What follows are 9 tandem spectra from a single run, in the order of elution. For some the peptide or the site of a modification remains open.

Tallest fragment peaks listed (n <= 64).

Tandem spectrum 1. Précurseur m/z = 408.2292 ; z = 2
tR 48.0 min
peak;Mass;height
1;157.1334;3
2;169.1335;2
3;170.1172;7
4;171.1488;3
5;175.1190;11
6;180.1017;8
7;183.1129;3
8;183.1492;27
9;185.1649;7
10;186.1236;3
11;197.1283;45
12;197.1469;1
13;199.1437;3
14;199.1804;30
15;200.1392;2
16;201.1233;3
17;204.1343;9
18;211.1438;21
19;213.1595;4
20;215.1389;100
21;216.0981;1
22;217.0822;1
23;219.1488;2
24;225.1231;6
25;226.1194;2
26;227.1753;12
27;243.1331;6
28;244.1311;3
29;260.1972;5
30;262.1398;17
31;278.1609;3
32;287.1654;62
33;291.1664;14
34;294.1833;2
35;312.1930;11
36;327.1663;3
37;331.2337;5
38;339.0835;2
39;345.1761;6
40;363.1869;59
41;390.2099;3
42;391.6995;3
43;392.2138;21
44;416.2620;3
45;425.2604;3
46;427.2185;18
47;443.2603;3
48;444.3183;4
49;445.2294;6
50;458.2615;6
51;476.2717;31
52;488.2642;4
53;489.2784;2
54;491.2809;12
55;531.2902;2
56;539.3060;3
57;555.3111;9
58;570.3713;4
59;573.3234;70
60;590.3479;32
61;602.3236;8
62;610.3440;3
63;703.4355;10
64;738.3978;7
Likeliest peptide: EIPLTDK
Confidence in the match: fair, 70%
Fragment assignments: internal IP-CO at 183.1492, internal IP at 211.1438, a2 at 215.1389, internal TD at 217.0822, b2-H2O at 225.1231, b2 at 243.1331, y2-H2O at 244.1311, y2 at 262.1398, y5-H2O++ at 278.1609, y5++ at 287.1654, a3 at 312.1930, y3-H2O at 345.1761, y3 at 363.1869, internal PLTD at 427.2185, y4-H2O at 458.2615, y4 at 476.2717, y5-H2O at 555.3111, y5 at 573.3234
Another precursor seems to contribute: ILVVTSGK (2+), giving y2 at 204.1343, b2 at 227.1753, y3 at 291.1664, y4 at 392.2138, y5 at 491.2809, y6 at 590.3479, y7 at 703.4355

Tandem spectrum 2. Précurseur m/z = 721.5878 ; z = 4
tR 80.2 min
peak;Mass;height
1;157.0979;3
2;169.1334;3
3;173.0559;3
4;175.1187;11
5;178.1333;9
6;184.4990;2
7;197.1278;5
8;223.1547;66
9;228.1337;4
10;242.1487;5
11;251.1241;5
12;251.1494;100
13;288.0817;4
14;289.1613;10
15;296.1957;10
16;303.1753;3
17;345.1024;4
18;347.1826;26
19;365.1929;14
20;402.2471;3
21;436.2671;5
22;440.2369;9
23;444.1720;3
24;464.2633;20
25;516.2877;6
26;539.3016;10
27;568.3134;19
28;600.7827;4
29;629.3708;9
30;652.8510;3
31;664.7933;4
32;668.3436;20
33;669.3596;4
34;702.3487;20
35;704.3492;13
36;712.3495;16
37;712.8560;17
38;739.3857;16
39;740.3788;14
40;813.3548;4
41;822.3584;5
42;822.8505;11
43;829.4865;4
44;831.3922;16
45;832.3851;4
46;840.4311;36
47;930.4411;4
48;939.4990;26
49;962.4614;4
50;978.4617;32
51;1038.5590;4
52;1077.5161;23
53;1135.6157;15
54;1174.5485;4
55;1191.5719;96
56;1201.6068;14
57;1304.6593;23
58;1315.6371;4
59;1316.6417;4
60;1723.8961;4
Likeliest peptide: unidentified

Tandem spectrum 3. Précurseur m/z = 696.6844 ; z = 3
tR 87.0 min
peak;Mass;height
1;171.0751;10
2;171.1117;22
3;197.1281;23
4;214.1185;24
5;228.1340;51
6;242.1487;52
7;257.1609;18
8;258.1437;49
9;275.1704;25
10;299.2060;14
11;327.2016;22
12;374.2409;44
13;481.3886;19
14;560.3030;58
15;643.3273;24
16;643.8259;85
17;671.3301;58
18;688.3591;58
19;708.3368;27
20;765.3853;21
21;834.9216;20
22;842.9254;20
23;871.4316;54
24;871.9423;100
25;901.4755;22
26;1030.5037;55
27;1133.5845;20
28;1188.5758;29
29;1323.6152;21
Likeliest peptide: none found

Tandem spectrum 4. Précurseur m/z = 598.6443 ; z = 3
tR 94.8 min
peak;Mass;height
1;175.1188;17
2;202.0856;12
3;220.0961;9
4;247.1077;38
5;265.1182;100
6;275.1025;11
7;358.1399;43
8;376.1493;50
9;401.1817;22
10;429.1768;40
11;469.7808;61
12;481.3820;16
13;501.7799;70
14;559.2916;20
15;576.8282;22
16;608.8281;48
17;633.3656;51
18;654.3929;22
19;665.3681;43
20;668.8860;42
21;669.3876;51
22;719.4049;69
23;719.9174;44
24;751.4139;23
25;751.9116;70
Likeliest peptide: EYTALVDQRPVSM[Oxidation]IR
Confidence in the match: good, 90%
Error: -1.7 ppm; Share of listed intensity explained: 54%; Backbone bonds with an ion: 6 of 14
Fragment assignments: y1 at 175.1188, a2 at 265.1182, b2-H2O at 275.1025, b3-H2O at 376.1493, y8-CH4SO++ at 469.7808, y8++ at 501.7799, y9++ at 559.2916, y10-CH4SO++ at 576.8282, y10++ at 608.8281, y11-CH4SO++ at 633.3656, y6-CH4SO at 654.3929, y11++ at 665.3681, y13++ at 751.4139

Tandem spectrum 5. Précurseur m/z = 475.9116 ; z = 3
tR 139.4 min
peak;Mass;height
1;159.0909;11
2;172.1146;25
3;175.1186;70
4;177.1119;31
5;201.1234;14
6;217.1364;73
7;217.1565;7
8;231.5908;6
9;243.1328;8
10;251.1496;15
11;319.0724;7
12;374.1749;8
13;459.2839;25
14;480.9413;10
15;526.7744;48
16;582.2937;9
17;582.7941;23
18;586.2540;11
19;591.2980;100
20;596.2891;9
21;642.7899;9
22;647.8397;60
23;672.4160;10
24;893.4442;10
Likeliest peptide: no peptide assigned

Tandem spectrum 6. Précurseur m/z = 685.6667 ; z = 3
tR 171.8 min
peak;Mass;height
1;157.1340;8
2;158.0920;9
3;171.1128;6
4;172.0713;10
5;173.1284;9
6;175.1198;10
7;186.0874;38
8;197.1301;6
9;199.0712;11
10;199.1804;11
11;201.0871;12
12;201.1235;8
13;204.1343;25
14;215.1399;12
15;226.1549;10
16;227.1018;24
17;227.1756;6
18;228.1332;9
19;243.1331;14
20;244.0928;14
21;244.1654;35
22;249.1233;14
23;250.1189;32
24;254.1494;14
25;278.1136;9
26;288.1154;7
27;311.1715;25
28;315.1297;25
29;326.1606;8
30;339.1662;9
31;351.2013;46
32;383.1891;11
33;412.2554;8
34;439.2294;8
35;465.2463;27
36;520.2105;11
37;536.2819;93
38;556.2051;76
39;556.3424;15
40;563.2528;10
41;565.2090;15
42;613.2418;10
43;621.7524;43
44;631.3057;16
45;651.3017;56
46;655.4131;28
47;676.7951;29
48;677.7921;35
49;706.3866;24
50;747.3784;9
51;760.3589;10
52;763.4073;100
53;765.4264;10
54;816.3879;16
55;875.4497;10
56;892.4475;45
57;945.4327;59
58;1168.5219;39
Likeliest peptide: none found

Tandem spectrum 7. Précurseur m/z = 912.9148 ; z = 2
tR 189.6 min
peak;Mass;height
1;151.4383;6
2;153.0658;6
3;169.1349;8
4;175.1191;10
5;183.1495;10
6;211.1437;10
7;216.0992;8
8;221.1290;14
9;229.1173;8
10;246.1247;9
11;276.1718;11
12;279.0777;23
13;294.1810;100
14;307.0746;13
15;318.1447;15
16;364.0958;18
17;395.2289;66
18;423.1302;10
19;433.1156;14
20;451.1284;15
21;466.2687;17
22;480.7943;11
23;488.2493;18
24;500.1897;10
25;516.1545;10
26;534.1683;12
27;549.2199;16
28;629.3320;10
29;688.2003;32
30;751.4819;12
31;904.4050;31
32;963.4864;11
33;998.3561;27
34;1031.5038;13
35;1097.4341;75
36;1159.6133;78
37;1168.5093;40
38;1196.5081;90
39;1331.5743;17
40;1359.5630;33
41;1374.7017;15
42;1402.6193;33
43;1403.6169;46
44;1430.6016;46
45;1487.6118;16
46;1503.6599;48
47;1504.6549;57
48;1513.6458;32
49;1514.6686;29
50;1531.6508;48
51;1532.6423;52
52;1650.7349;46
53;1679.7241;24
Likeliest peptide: no peptide assigned

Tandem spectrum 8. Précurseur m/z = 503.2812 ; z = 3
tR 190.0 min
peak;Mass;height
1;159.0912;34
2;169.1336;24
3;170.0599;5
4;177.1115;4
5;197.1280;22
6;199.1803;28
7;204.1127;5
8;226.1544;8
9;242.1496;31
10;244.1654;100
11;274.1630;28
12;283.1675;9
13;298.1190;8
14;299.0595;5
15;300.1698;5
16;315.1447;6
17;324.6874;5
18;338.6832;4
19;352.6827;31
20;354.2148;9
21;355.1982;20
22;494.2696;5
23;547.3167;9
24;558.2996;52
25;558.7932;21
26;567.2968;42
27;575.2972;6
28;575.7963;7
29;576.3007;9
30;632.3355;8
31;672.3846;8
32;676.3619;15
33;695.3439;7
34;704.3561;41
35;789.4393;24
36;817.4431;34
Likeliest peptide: unassigned

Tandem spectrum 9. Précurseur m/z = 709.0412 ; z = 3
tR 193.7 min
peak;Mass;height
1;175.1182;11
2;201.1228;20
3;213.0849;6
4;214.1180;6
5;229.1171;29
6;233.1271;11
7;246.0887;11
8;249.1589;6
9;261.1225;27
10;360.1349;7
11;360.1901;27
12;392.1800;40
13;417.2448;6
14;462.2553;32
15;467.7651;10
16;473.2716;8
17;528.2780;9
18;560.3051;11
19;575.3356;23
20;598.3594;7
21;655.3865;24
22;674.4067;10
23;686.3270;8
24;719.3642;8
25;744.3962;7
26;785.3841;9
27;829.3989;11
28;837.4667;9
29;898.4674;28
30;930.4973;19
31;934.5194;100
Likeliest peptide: unknown

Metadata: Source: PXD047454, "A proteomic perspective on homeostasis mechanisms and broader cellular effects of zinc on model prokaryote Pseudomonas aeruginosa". Sampled organism(s): Pseudomonas aeruginosa PAO1. Sample details: material: cells; medium: M9 minimal medium; time: 16 h (mid-log phase). The digestion used trypsin. What were the spectra measured on? Q Exactive.